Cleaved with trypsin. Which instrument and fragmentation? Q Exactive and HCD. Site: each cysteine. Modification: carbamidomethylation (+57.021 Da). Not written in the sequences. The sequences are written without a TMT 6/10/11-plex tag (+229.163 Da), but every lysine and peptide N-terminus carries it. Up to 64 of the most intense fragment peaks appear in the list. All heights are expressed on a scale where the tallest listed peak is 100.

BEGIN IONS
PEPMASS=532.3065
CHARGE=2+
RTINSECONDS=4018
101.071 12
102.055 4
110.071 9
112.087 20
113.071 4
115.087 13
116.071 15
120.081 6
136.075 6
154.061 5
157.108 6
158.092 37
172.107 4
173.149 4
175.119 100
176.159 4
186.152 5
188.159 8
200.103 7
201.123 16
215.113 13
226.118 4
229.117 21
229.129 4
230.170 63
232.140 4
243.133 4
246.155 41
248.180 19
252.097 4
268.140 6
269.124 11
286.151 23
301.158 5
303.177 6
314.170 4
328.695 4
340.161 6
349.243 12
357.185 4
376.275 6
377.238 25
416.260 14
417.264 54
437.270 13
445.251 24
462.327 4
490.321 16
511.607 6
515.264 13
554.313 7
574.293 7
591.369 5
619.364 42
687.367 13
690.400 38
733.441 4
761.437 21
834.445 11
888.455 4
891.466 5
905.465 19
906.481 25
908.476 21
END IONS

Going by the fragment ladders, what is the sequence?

The precursor, m/z 532.3065 with charge state 2+, has neutral mass 1062.598 Da.

The y series goes from the C-terminus, and its starting value is water plus a proton (19.018):
y1 175.119: +156.101 = R
y2 303.177: +128.058 = Q
y4 445.251: +142.074 = perhaps A + A
y5 574.293: +129.042 = E
What is left from the last y ion to MH+: 489.31 = a gap that fits F + L/I, after taking off the terminal +229.16 (order open)

Start at 1.007 (a proton) and follow the b series from the N-terminus:
b1 377.238: +376.231 = F with the terminal +229.16
b2 490.321: +113.083 = L/I
b3 619.364: +129.043 = E
b4 690.400: +71.036 = A
b5 761.437: +71.037 = A
Last b ion to MH+ minus water: 284.16 = a gap that fits Q + R (order open)

The matched peptide reads FIEAAQR and has a calculated mass of 1062.602 Da. The steps do not tell L from I, so the letters chosen there are not shown by the ladders.

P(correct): 99%
Ion assignments: 101.071 imm(Q); 102.055 imm(E); 112.087 imm(R-NH3); 120.081 imm(F); 157.108 y1-H2O; 158.092 y1-NH3; 172.107 internal AQ-CO; 175.119 y1; 200.103 internal AQ; 230.170 whole tag; 243.133 internal IE; 286.151 y2-NH3; 303.177 y2; 314.170 internal IEA; 349.243 a1; 357.185 y3-NH3; 377.238 b1; 445.251 y4; 462.327 a2; 490.321 b2; 574.293 y5; 591.369 a3; 619.364 b3; 690.400 b4; 733.441 a5; 761.437 b5